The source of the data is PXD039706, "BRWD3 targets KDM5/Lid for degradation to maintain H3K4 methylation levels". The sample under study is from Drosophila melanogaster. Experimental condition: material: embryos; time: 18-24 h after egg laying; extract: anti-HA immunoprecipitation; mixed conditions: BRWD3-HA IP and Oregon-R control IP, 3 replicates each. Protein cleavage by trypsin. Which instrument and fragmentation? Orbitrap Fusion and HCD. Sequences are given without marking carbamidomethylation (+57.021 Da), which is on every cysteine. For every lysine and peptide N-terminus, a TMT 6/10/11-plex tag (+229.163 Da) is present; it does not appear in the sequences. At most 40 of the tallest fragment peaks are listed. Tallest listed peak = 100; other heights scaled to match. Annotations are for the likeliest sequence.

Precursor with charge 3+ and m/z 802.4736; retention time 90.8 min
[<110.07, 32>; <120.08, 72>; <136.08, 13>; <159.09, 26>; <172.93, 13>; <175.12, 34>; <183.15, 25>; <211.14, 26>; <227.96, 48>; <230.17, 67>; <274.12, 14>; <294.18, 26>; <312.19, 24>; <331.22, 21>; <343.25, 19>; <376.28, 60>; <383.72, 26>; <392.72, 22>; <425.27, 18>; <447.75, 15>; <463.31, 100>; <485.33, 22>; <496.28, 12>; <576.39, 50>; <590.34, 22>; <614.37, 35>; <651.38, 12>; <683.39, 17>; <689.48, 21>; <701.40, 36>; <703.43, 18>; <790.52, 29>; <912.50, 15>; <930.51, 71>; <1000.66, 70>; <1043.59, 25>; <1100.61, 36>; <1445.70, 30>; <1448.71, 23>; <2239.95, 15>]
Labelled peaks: {"120.08": "imm(F)", "183.15": "internal PL-28", "211.14": "internal PL", "230.17": "intact tag", "294.18": "internal PLT-18", "312.19": "internal PLT", "343.25": "b1", "376.28": "y1", "425.27": "internal PLTL", "463.31": "y2", "485.33": "b3", "576.39": "y3", "614.37": "b4", "683.39": "b5-18", "689.48": "y4", "701.40": "b5", "790.52": "y5", "912.50": "b7-18", "930.51": "b7", "1000.66": "y7", "1043.59": "b8", "1100.61": "b9"}
Candidate peptides: {"LAAESTQLGFSAPLTLISK": 0.99}
Modifications: only the fixed ones; Error: +0.3 ppm; Explained intensity: 69%; Protein's organism: Drosophila melanogaster; Order not fixed by the main ion series: T6-Q7, F10-A12, P13-L14